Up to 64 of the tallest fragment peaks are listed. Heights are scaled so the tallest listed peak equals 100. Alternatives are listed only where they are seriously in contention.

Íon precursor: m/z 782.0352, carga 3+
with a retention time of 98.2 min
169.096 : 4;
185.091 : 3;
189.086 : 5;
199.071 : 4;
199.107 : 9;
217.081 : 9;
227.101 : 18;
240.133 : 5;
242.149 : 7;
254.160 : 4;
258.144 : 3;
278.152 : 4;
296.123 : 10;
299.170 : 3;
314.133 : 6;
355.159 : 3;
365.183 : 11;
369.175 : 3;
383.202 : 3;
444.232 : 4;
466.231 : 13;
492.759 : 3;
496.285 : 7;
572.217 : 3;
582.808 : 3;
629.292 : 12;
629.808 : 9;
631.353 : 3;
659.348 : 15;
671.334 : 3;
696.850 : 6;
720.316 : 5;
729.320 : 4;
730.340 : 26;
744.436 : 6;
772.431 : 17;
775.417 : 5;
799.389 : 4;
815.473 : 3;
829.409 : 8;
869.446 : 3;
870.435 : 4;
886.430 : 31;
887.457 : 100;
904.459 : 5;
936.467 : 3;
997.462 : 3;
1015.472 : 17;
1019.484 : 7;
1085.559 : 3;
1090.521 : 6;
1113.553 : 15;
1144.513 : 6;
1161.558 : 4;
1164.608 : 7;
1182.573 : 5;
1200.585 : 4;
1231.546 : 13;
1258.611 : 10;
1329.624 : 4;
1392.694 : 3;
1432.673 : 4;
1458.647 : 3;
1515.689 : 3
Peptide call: RPELYLDPESEEGVTYTSMK
Conf.: 99%
Competing matches: none found
Formula: C102H158N24O37S
Calculated monoisotopic mass: 2343.0940 Da
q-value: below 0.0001
Protein match: Desmoplakin b (LOC115591463, A0A671W225)
Protein's organism: Sparus aurata
Order not fixed by the main ion series: R1-P2, M19-K20
Matched peaks: 189.086 is TS internal, 199.071 is ES-18 internal, 199.107 is PE-28 internal, 217.081 is ES internal, 227.101 is PE internal, 240.133 is b4-17(2+), 254.160 is b2, 258.144 is GVT internal, 278.152 is y2, 296.123 is PES-18 internal, 314.133 is PES internal, 365.183 is y3, 383.202 is b3, 444.232 is b7(2+), 466.231 is y4, 492.759 is b8(2+), 496.285 is b4, 572.217 is PESEE internal, 629.292 is y5, 631.353 is a5, 659.348 is b5, 720.316 is y13-18(2+), 729.320 is y13(2+), 730.340 is y6, 744.436 is a6, 772.431 is b6, 829.409 is y7, 869.446 is b7-18, 870.435 is b7-17, 886.430 is y8, 887.457 is b7, 997.462 is y9-18, 1015.472 is y9, 1085.559 is a9, 1113.553 is b9, 1144.513 is y10, 1182.573 is b10-18, 1200.585 is b10, 1231.546 is y11, 1329.624 is b11, 1515.689 is b13

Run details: The sample derives from Sparus aurata. Sample conditions: material: skin mucus; treatment: hypoxia. The proteins had been digested by trypsin. Recorded on Q Exactive.